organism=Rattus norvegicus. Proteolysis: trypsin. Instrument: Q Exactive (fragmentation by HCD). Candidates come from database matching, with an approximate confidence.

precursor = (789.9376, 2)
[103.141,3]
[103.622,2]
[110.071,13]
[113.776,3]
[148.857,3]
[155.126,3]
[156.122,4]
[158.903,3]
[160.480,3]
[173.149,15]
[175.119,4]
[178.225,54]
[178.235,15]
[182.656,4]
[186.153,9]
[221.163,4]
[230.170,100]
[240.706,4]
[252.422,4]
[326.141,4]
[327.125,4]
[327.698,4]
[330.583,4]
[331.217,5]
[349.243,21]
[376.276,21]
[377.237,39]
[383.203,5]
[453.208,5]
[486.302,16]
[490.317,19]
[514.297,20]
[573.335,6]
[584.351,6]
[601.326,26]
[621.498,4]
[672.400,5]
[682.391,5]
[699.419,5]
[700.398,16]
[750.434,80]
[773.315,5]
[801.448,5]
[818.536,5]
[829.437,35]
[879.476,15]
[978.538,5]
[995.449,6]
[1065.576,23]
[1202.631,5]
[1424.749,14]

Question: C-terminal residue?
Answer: K = lysine.

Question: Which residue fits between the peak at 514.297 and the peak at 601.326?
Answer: The separation is 87.029, consistent with serine (S) at residue mass 87.032.

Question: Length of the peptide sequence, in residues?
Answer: It contains 9 residues.

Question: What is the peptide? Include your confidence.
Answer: [TMT6plex]-FHSVEPYNK[TMT6plex] (almost certain, 99%)

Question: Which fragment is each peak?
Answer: {"230.170": "intact tag", "750.434": "y4", "377.237": "b1", "829.437": "b5", "601.326": "b3", "1065.576": "y7", "349.243": "a1", "376.276": "y1", "514.297": "b2", "490.317": "y2", "486.302": "a2", "700.398": "b4", "879.476": "y5", "110.071": "imm. H", "573.335": "a3", "682.391": "b4-H2O", "1202.631": "y8", "978.538": "y6", "453.208": "int(HSVE)", "801.448": "a5", "672.400": "a4"}

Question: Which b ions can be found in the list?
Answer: b1, b2, b3, b4 and b5.

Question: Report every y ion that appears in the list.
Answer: y1, y2, y4, y5, y6, y7 and y8.

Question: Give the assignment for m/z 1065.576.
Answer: m/z 1065.576: y7, the last 7 residues (SVEPYNK), charge 1+.